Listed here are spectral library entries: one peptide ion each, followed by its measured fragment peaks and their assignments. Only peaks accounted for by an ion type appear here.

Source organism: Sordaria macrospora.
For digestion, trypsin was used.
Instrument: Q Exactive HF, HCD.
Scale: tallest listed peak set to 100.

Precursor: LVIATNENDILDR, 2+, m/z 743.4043
157.13 13 int(IA-CO)
175.12 41 y1
185.13 15 int(IA)
185.17 94 a2
213.16 100 b2
290.15 4 y2
326.24 20 b3
397.28 4 b4
403.23 16 y3
516.32 28 y4
631.34 7 y5
745.39 26 y6
874.42 15 y7
971.44 3 y8-NH3
988.47 30 y8
1089.51 46 y9
1142.55 6 y10-H2O
1143.55 6 y10-H2O M+1
1160.56 66 y10
1273.64 34 y11
Assignment confidence: very strong, 99%